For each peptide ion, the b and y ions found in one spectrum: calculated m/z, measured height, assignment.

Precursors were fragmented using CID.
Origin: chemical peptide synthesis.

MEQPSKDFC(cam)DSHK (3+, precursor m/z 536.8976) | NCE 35
243.6190 (1%) [y4(2+)]; 261.0904 (14%) [b2]; 371.2037 (4%) [y3]; 389.1489 (12%) [b3]; 397.1685 (10%) [y6(2+)]; 408.6815 (1%) [b7(2+)]; 454.6820 (1%) [y7(2+)]; 482.2157 (2%) [b8(2+)]
486.2307 (4%) [y4]; 518.7295 (9%) [y8(2+)]; 562.2310 (5%) [b9(2+)]; 610.7719 (100%) [y10(2+)]; 619.7444 (1%) [b10(2+)]; 646.2614 (4%) [y5]; 663.2605 (1%) [b11(2+)]; 674.8011 (28%) [y11(2+)]
731.7899 (4%) [b12(2+)]; 739.3224 (24%) [y12(2+)]; 793.3298 (2%) [y6]; 816.3557 (4%) [b7]; 908.3567 (2%) [y7]

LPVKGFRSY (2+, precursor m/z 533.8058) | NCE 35
182.0812 (4%) [y1]; 211.1441 (12%) [b2]; 269.1132 (1%) [y2]; 310.2125 (11%) [b3]; 379.2032 (9%) [y6(2+)]; 399.7529 (5%) [b7(2+)]; 425.2143 (3%) [y3]; 428.7374 (14%) [y7(2+)]
438.3075 (9%) [b4]; 443.2689 (8%) [b8(2+)]; 477.2638 (100%) [y8(2+)]; 495.3289 (2%) [b5]; 572.2827 (5%) [y4]; 629.3042 (67%) [y5]; 642.3973 (2%) [b6]; 757.3992 (36%) [y6]
856.4676 (18%) [y7]; 885.5305 (4%) [b8]; 953.5203 (4%) [y8]

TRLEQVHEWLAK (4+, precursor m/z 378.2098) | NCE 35
129.5817 (23%) [b2(2+)]; 147.1128 (9%) [y1]; 186.1237 (5%) [b3(2+)]; 218.1499 (23%) [y2]; 250.6450 (49%) [b4(2+)]; 258.1561 (42%) [b2]; 259.1603 (12%) [y4(2+)]; 261.8098 (2%) [y6(3+)]
294.8326 (5%) [y7(3+)]; 314.6743 (33%) [b5(2+)]; 323.6816 (7%) [y5(2+)]; 331.2340 (19%) [y3]; 337.5188 (12%) [y8(3+)]; 364.2085 (16%) [b6(2+)]; 371.2401 (33%) [b3]; 392.2110 (28%) [y6(2+)]
393.8683 (9%) [b9(3+)]; 418.2277 (47%) [y10(3+)]; 431.5630 (2%) [b10(3+)]; 432.7379 (7%) [b7(2+)]; 441.7452 (91%) [y7(2+)]; 455.2421 (2%) [b11(3+)]; 470.2614 (26%) [y11(3+)]; 497.2592 (100%) [b8(2+)]
500.2827 (19%) [b4]; 505.7745 (44%) [y8(2+)]; 517.3133 (16%) [y4]; 570.2958 (14%) [y9(2+)]; 590.2989 (16%) [b9(2+)]; 626.8379 (19%) [y10(2+)]; 628.3413 (5%) [b5]; 646.3559 (5%) [y5]

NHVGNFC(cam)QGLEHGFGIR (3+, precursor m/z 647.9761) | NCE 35
252.1091 (17%) [b2]; 288.2030 (1%) [y2]; 335.1588 (2%) [b6(2+)]; 343.6903 (5%) [y6(2+)]; 345.2245 (3%) [y3]; 351.1775 (11%) [b3]; 408.1990 (3%) [b4]; 492.2929 (3%) [y4]
493.2643 (4%) [y9(2+)]; 507.7141 (2%) [b9(2+)]; 522.2419 (2%) [b5]; 549.3143 (13%) [y5]; 564.2562 (2%) [b10(2+)]; 628.7775 (2%) [b11(2+)]; 637.3090 (22%) [y11(2+)]; 669.3104 (2%) [b6]
686.3733 (12%) [y6]; 697.3069 (4%) [b12(2+)]; 710.8431 (7%) [y12(2+)]; 725.8177 (2%) [b13(2+)]; 767.8646 (8%) [y13(2+)]; 796.3754 (100%) [y14(2+)]; 799.3519 (2%) [b14(2+)]; 815.4158 (10%) [y7]
827.8626 (2%) [b15(2+)]; 829.3410 (2%) [b7]; 845.9095 (92%) [y15(2+)]; 884.4047 (4%) [b16(2+)]; 957.3995 (1%) [b8]; 985.5214 (5%) [y9]; 1014.4210 (2%) [b9]; 1113.5800 (1%) [y10]
1256.5477 (2%) [b11]

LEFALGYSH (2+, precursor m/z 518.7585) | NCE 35
243.1339 (36%) [b2]; 390.2024 (11%) [b3]; 397.6952 (6%) [y7(2+)]; 406.1721 (9%) [y3]; 461.2395 (20%) [b4]; 462.2165 (5%) [y8(2+)]; 463.1936 (62%) [y4]; 574.3235 (35%) [b5]
576.2776 (31%) [y5]; 631.3450 (11%) [b6]; 647.3148 (22%) [y6]; 794.3832 (100%) [y7]; 923.4258 (3%) [y8]

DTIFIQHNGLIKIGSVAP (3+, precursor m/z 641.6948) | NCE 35
477.2344 (1%) [b4]; 485.2431 (3%) [b8(2+)]; 513.7538 (2%) [b9(2+)]; 543.3137 (1%) [y6]; 570.2958 (8%) [b10(2+)]; 590.3184 (3%) [b5]; 603.3537 (11%) [y12(2+)]; 626.8379 (4%) [b11(2+)]
667.3830 (2%) [y13(2+)]; 671.4086 (4%) [y7]; 690.8853 (1%) [b12(2+)]; 723.9250 (3%) [y14(2+)]; 747.4274 (2%) [b13(2+)]; 775.9381 (3%) [b14(2+)]; 784.4927 (6%) [y8]; 797.4592 (5%) [y15(2+)]
819.4541 (2%) [b15(2+)]; 854.0012 (2%) [y16(2+)]; 855.4359 (2%) [b7]; 868.9883 (19%) [b16(2+)]; 897.5768 (1%) [y9]; 904.5251 (100%) [y17(2+)]; 1139.5844 (2%) [b10]; 1252.6685 (10%) [b11]